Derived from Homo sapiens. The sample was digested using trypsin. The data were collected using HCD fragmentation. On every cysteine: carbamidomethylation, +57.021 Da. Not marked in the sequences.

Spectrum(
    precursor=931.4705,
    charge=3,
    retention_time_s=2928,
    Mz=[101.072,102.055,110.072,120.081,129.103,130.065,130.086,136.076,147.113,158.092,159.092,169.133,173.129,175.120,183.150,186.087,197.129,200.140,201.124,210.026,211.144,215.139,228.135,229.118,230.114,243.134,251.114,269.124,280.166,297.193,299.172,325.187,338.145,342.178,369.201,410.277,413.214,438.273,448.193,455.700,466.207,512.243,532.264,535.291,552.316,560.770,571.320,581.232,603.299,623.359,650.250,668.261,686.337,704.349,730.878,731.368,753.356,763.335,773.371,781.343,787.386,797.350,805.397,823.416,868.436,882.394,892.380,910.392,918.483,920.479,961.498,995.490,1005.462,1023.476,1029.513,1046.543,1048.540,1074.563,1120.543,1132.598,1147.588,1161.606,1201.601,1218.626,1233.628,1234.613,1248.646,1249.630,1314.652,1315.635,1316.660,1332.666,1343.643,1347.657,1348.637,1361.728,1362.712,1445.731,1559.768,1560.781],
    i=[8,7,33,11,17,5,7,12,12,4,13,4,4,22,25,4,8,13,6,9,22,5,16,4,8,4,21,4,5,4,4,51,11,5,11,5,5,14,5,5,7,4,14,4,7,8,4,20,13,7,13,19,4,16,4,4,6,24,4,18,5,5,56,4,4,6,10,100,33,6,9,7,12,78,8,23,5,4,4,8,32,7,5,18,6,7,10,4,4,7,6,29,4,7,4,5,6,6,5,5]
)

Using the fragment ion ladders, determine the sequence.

In neutral form, the 3+ precursor at m/z 931.4705 has a mass of 2791.390 Da.

y ions: C-terminus first, starting mass water plus a proton (19.018):
y1 175.120: +156.102 = R
y3 369.201: +194.081 = a mass that would fit G + H
y4 532.264: +163.063 = Y
y5 603.299: +71.035 = A
y6 704.349: +101.050 = T
y7 805.397: +101.048 = T
y8 918.483: +113.086 = L/I
y9 1046.543: +128.060 = Q
y10 1147.588: +101.045 = T
y11 1218.626: +71.038 = A
y12 1332.666: +114.040 = N
y13 1445.731: +113.065 = L/I
y14 1559.768: +114.037 = N
Remainder from the last y ion to MH+: 1232.63 = residues not identified by this step

The b series goes from the N-terminus, and its starting value is a proton (1.007):
b 581.232: +580.225 = residues not identified by this step
b 910.392: +329.160 = residues not identified by this step
b 1023.476: +113.084 = L/I
b 1120.543: +97.067 = P
b 1233.628: +113.085 = L/I
b 1347.657: +114.029 = N

The steps fix (580.225 Da)(329.160 Da)LPLNLNATQLTTAY(194.081 Da)R, where a mass stands for residues that they leave open. Read L as L or I.

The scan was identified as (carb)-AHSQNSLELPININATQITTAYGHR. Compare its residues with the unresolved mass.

Gap 580.225 -> (carb)-AHSQN (580.235)
Gap 329.160 -> SLE (329.159)
Gap 194.081 -> GH (194.080)
Peptide mass: 2791.400 Da (calculated).

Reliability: high
Ion assignments: [(101.07, "Imm-Q"), (102.06, "Imm-E"), (110.07, "Imm-H"), (136.08, "Imm-Y"), (158.09, "y1-NH3"), (173.13, "internal SL-CO"), (175.12, "y1"), (183.15, "internal LP-CO"), (186.09, "internal NA"), (197.13, "internal IT-H2O"), (200.14, "internal IN-CO"), (201.12, "internal SL"), (211.14, "internal LP"), (215.14, "internal IT"), (228.14, "internal IN"), (230.11, "internal TQ"), (243.13, "internal LE"), (299.17, "internal INA"), (325.19, "internal PIN"), (342.18, "internal NIN"), (369.20, "y3"), (413.21, "internal NINA"), (438.27, "internal LPIN"), (455.70, "b8++"), (512.24, "b9++"), (532.26, "y4"), (552.32, "internal PININ"), (560.77, "b10++"), (581.23, "b5"), (603.30, "y5"), (686.34, "y6-H2O"), (704.35, "y6"), (730.88, "b13++"), (763.34, "b7-H2O"), (787.39, "y7-H2O"), (805.40, "y7"), (823.42, "b15++"), (892.38, "b8-H2O"), (910.39, "b8"), (918.48, "y8"), (995.49, "a9"), (1005.46, "b9-H2O"), (1023.48, "b9"), (1029.51, "y9-NH3"), (1046.54, "y9"), (1120.54, "b10"), (1147.59, "y10"), (1201.60, "y11-NH3"), (1218.63, "y11"), (1233.63, "b11"), (1314.65, "y12-H2O"), (1315.64, "y12-NH3"), (1332.67, "y12"), (1347.66, "b12"), (1445.73, "y13"), (1559.77, "y14"), (1560.78, "y14 M+1")]